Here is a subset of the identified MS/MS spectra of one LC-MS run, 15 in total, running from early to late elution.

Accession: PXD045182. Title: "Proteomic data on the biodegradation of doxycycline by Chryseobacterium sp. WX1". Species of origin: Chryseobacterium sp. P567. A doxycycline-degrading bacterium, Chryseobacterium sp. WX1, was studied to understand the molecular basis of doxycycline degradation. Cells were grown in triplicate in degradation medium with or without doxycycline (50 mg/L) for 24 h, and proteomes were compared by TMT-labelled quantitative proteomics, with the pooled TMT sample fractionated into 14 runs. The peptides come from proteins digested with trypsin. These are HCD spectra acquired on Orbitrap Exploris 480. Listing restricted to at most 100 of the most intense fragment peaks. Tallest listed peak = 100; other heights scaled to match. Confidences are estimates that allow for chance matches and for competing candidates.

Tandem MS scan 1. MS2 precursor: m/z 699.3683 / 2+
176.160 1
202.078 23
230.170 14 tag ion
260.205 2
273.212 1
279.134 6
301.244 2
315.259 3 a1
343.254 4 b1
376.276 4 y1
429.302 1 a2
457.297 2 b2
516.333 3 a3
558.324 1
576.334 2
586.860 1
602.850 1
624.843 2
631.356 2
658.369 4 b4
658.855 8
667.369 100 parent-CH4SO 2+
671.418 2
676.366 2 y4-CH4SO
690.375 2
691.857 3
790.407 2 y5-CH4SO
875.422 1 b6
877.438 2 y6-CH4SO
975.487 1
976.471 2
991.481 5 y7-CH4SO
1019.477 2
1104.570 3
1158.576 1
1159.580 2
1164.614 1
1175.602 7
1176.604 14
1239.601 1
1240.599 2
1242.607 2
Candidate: (+229.16)-LNSNC(+57.02)GM(+15.99)K(+229.16)
Certainty: 0.90
Other possibilities: none close

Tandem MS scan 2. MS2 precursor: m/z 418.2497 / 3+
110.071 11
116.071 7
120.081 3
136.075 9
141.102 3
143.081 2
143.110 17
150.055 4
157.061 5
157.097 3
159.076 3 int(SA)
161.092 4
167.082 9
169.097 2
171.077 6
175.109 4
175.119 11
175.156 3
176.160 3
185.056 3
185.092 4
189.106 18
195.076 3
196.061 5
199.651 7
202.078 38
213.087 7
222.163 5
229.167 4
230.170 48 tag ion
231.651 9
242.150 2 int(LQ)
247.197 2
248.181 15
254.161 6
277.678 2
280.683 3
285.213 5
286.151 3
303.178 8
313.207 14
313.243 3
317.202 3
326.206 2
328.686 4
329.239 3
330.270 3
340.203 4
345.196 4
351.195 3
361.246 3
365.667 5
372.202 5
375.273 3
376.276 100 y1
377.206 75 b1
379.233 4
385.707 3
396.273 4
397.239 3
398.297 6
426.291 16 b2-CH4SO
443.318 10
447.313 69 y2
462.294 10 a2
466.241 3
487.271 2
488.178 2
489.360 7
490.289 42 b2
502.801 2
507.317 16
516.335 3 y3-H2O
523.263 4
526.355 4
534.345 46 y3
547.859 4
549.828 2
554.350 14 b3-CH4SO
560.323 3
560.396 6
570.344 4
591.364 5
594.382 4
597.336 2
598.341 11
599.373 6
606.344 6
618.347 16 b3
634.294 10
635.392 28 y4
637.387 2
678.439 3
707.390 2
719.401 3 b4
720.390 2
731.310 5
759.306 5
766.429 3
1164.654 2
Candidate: (+229.16)-M(+15.99)LQTSAK(+229.16)
Certainty: 0.99
Other possibilities: none close

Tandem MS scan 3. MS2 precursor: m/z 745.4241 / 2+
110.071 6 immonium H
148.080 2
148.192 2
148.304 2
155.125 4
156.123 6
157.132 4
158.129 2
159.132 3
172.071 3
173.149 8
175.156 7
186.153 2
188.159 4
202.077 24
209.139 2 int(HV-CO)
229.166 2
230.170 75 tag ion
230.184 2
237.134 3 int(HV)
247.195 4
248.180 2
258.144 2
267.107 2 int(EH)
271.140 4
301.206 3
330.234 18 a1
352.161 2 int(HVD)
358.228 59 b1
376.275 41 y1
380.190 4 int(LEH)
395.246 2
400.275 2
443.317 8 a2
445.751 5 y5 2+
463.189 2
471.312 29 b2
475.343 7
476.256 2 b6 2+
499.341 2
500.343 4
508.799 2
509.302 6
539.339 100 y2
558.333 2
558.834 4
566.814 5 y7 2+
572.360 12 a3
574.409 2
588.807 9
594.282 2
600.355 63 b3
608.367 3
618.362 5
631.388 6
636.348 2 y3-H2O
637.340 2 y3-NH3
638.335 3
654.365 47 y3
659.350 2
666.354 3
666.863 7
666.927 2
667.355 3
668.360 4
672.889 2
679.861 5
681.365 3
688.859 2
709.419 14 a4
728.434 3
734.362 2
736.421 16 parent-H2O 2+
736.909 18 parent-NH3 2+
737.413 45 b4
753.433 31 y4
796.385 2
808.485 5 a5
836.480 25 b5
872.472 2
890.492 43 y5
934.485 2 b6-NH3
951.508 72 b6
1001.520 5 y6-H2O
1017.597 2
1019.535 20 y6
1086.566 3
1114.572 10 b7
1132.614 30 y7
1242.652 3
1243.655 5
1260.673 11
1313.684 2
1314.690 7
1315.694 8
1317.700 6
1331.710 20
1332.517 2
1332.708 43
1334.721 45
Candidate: (+229.16)-QLEHVDYK(+229.16)
Certainty: 0.99
Other possibilities: none close

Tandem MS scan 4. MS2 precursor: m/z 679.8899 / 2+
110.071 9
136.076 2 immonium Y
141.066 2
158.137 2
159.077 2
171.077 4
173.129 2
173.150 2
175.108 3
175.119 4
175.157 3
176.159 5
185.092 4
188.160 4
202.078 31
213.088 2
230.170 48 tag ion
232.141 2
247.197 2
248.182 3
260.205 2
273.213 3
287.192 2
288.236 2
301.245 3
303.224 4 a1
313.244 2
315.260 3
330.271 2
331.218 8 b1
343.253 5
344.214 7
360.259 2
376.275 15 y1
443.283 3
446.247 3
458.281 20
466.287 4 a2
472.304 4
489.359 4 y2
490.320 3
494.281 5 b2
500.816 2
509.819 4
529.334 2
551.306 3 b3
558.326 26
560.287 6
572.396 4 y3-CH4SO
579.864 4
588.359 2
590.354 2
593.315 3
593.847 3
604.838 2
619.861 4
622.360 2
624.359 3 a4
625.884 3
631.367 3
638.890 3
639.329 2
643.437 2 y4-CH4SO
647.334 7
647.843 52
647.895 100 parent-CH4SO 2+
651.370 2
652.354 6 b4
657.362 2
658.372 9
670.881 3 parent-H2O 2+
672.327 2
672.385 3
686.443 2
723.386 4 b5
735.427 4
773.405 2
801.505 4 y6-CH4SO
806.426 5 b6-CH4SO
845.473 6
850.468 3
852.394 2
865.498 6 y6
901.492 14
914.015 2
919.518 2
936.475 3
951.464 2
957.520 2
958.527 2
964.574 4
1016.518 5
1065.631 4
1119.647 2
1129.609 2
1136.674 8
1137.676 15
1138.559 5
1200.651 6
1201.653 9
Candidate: (+229.16)-TYGTAM(+15.99)IK(+229.16)
Certainty: 0.90
Other possibilities: none close

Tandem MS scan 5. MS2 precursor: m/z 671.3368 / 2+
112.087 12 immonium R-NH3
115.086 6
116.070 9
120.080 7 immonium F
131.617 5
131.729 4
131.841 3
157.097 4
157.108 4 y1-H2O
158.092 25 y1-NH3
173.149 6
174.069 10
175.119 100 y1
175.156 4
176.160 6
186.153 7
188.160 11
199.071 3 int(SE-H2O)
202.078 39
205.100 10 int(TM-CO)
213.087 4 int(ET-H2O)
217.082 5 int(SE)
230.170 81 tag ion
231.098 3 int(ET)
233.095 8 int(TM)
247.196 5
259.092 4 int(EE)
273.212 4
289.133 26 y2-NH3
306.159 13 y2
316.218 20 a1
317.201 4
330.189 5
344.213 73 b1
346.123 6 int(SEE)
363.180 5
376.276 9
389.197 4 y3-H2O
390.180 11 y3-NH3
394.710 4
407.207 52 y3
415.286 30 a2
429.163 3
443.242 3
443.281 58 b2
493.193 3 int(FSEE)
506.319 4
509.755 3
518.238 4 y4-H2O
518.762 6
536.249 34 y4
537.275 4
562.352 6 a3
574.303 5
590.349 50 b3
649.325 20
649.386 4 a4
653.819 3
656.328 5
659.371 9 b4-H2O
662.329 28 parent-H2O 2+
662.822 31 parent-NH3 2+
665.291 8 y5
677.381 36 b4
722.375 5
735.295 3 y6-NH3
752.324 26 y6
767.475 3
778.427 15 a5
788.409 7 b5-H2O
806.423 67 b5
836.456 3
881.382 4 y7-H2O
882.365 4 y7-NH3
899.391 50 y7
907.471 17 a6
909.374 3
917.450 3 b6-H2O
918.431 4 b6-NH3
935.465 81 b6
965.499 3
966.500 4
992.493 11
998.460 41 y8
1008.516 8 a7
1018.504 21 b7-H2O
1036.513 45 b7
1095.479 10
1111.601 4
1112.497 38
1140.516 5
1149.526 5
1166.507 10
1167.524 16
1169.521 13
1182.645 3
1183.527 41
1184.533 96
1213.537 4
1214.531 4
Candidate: (+229.16)-NVFSEETMR
Certainty: 0.99
Other possibilities: none close

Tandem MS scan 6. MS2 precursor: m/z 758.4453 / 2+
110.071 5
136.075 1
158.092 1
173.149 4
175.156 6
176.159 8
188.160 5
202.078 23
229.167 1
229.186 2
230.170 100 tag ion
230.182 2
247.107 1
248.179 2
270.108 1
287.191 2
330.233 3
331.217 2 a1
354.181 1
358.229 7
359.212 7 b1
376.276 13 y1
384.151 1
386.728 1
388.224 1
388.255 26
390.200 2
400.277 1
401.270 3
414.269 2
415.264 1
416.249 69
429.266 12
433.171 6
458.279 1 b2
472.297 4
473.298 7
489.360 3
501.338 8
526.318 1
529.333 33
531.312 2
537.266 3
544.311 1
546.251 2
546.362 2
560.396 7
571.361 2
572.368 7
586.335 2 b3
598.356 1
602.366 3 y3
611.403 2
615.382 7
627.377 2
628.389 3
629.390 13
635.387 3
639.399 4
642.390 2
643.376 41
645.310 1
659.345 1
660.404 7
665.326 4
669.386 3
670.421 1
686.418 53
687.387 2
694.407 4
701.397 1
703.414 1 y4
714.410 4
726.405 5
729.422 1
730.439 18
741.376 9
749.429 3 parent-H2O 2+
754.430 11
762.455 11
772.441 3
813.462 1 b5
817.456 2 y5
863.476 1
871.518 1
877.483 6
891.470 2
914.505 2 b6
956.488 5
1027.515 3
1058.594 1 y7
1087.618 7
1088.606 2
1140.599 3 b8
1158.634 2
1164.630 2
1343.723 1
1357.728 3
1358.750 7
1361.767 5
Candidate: (+229.16)-EVQINTPEK(+229.16)
Certainty: 0.90
Other possibilities: none close

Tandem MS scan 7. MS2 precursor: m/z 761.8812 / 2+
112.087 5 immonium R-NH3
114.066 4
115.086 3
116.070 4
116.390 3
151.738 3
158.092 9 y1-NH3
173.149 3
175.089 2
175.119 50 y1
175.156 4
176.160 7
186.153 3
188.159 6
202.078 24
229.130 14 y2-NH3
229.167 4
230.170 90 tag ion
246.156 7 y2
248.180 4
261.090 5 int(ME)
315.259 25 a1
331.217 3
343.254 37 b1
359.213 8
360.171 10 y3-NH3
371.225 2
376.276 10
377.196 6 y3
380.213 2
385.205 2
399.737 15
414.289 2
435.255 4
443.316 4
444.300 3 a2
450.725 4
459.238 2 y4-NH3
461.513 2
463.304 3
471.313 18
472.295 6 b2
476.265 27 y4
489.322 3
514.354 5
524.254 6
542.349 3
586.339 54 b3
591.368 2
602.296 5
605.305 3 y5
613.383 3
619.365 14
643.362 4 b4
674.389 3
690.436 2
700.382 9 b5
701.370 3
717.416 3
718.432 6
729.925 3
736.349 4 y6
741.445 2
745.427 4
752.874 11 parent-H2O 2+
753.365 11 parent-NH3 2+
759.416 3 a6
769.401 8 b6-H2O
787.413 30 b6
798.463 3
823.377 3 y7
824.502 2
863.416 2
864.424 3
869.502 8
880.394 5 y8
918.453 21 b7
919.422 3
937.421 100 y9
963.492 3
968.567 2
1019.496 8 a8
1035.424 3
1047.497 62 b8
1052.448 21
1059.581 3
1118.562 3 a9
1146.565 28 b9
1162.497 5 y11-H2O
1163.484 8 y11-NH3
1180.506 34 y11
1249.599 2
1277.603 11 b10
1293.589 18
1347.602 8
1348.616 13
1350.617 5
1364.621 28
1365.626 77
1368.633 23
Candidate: (+229.16)-LENGGSMEVMAR
Certainty: 0.99
Other possibilities: none close

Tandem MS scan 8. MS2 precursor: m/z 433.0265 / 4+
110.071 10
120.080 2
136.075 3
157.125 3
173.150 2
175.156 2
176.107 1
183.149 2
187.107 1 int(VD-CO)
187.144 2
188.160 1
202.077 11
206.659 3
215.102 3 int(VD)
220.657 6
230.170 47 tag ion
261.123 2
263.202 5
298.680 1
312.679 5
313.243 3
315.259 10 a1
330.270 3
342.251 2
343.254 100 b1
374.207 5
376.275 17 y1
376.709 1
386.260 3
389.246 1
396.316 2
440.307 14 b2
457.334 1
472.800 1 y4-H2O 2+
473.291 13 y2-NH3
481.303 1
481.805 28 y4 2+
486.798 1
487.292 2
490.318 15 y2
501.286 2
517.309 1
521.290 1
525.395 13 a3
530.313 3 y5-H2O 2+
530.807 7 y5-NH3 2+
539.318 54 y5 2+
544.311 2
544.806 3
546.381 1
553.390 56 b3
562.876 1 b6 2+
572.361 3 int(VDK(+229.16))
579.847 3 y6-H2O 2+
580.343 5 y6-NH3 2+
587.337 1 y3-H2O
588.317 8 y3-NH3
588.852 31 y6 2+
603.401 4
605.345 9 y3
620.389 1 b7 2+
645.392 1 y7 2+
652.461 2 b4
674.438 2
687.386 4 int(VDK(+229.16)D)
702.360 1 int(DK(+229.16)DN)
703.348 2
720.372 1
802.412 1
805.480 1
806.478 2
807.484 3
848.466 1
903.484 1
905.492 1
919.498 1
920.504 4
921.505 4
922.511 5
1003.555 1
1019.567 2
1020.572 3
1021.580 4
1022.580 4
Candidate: (+229.16)-LPIVDK(+229.16)DNK(+229.16)
Certainty: 0.99
Other possibilities: none close

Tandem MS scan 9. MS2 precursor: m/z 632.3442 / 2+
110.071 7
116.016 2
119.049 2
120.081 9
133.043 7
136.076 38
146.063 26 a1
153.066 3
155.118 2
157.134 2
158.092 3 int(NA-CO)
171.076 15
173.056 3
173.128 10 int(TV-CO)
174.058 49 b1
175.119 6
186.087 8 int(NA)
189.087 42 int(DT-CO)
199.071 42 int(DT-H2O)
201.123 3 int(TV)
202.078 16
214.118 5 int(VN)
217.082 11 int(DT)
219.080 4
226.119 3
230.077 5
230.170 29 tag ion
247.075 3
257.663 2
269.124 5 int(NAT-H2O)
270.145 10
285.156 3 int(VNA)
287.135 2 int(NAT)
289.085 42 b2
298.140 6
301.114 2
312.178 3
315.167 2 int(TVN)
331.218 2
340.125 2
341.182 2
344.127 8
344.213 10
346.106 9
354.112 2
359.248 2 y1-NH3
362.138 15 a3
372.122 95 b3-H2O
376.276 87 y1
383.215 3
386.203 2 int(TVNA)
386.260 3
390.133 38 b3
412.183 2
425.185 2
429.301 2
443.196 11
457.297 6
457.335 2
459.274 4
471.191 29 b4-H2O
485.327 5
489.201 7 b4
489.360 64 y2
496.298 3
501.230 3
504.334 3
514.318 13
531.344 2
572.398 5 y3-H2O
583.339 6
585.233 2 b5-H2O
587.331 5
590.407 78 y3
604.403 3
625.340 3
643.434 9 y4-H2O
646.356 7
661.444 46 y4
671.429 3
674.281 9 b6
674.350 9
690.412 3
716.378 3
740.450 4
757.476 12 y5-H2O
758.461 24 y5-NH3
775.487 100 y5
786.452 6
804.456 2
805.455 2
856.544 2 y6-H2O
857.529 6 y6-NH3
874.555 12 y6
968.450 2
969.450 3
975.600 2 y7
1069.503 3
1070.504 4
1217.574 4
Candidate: (+42.01)-MDTVNATLK(+229.16)
Certainty: 0.99
Other possibilities: none close

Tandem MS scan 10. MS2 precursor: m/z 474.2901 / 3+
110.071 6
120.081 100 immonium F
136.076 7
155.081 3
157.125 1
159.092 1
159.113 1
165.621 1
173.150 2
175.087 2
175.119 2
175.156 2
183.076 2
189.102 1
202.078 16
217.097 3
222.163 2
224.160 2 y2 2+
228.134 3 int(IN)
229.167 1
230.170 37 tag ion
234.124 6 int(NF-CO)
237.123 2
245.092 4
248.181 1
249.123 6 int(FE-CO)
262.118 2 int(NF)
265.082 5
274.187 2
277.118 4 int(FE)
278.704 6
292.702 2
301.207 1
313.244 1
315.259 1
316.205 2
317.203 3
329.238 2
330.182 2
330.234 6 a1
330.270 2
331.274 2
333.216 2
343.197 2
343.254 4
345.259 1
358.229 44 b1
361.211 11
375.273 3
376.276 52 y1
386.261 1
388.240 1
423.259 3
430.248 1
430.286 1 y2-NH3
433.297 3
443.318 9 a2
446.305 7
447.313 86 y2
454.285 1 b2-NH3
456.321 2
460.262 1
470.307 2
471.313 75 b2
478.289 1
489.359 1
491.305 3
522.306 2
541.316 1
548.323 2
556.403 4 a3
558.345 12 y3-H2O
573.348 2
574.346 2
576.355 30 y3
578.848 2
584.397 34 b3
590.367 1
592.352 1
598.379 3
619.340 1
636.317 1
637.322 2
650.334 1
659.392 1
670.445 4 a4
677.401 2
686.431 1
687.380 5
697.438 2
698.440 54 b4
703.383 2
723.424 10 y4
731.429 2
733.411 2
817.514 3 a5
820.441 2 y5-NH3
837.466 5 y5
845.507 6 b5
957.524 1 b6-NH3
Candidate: (+229.16)-QLINFEAK(+229.16)
Certainty: 0.99
Other possibilities: none close

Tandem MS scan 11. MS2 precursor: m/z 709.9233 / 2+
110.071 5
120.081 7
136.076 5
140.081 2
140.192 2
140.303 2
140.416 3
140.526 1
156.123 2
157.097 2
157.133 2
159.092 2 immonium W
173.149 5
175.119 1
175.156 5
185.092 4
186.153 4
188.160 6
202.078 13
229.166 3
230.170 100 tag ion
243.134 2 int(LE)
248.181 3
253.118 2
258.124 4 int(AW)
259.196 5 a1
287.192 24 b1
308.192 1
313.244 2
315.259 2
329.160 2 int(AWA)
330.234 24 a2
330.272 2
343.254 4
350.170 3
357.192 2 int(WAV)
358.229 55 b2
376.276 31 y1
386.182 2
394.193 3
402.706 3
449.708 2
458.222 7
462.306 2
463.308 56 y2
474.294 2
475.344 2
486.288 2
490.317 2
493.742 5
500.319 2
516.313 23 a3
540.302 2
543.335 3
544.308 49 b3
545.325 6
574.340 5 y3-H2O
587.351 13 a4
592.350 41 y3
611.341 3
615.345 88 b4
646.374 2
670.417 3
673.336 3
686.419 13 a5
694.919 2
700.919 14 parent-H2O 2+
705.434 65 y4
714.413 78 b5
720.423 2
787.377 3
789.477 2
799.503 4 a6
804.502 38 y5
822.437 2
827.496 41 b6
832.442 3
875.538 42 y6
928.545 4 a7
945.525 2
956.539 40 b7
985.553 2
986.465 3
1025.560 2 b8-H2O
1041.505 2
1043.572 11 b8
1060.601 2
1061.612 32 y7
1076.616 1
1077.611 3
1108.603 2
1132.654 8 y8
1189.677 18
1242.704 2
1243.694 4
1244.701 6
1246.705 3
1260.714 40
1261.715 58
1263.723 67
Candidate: (+229.16)-GAWAVLESK(+229.16)
Certainty: 0.99
Other possibilities: none close

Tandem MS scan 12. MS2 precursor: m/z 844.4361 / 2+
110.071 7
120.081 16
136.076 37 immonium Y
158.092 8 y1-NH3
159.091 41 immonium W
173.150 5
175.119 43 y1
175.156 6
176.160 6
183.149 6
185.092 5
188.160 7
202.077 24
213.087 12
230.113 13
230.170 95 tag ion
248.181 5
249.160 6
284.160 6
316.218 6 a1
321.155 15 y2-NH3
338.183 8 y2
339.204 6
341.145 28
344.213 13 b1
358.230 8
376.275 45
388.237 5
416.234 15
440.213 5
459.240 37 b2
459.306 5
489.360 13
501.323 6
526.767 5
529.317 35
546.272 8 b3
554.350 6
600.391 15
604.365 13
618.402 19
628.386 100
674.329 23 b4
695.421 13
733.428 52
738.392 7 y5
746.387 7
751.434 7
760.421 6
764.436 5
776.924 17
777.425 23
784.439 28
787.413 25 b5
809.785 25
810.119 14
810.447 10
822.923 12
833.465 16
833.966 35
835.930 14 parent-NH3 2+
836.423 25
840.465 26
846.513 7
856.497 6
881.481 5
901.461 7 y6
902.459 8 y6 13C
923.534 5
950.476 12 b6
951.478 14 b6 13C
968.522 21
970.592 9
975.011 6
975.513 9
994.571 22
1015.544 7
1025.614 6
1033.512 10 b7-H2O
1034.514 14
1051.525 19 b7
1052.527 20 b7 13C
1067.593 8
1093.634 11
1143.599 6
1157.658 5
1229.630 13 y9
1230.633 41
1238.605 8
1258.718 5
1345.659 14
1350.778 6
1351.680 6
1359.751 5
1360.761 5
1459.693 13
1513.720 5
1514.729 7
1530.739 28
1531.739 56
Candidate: (+229.16)-NDSQLYTWLYR
Certainty: 0.99
Other possibilities: none close

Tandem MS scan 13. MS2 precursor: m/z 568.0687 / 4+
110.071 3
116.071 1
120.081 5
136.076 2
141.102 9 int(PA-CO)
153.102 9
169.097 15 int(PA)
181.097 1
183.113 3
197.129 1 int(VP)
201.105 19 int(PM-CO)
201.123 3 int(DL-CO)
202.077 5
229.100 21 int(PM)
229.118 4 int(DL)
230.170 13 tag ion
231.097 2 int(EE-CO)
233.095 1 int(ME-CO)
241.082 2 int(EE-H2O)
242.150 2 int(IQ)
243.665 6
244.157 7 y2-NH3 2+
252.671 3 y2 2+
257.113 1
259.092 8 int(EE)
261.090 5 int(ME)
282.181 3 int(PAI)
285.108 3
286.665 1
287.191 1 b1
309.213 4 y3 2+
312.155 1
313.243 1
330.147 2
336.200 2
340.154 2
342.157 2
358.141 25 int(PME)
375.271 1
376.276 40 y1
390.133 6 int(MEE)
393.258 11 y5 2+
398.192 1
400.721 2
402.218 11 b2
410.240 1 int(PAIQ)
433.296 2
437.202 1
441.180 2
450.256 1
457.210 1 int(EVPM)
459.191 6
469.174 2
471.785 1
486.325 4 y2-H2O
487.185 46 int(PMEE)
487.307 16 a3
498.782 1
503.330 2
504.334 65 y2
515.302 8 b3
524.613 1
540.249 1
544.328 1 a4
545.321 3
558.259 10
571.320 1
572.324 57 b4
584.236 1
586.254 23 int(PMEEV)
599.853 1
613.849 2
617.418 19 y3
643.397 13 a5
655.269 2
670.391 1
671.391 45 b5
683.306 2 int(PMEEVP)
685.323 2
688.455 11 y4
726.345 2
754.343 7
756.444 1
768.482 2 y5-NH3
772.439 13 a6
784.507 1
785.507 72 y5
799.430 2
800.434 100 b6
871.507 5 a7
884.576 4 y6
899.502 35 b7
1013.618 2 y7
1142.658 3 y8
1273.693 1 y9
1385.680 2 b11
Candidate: (+229.16)-GDLGVEVPMEEVPAIQK(+229.16)
Certainty: 0.99
Other possibilities: none close

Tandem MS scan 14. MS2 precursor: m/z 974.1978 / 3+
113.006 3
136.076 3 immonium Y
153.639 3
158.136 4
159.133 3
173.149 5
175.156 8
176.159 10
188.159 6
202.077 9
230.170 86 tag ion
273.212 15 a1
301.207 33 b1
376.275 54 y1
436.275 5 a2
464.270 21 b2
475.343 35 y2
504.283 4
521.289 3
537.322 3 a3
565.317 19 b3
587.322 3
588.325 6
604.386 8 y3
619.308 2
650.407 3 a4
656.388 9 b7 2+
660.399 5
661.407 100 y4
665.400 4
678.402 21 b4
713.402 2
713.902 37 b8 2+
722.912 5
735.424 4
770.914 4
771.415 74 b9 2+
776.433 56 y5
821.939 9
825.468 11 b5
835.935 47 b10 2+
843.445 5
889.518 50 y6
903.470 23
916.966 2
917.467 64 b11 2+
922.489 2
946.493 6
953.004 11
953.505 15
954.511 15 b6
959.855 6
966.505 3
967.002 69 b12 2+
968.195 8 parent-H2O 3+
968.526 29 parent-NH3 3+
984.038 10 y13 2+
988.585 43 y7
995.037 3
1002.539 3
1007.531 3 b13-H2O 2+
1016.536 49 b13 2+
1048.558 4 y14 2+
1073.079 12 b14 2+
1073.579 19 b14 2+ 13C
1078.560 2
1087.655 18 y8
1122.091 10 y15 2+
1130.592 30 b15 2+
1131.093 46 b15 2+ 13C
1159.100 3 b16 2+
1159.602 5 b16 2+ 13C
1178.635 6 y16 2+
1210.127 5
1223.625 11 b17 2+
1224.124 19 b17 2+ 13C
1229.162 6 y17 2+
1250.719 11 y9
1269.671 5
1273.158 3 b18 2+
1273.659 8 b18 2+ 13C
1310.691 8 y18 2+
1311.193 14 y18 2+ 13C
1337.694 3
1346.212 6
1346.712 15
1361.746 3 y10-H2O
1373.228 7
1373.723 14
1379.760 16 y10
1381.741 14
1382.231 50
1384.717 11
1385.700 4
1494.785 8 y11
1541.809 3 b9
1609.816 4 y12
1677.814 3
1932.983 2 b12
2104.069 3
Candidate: (+229.16)-AYTLFEK(+229.16)DDEYVVIDGEVK(+229.16)
Certainty: 0.99
Other possibilities: none close

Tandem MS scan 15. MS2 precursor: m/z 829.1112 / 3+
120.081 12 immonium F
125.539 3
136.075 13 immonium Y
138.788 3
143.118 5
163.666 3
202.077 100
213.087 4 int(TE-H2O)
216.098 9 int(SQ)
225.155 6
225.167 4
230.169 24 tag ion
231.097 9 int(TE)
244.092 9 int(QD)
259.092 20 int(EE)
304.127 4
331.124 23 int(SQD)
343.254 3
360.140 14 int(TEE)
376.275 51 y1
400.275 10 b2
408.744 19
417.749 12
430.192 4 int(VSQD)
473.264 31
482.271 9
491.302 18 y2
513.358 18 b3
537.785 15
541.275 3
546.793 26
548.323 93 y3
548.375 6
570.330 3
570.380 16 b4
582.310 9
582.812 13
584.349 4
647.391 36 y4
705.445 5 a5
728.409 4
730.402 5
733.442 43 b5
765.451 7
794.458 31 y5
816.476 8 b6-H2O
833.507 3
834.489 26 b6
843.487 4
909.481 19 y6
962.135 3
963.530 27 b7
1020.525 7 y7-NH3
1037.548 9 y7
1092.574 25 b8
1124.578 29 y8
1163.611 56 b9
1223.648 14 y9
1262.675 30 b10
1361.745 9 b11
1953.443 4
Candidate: (+229.16)-GILGYTEEAVVSQDFVGDK(+229.16)
Certainty: 0.99
Other possibilities: none close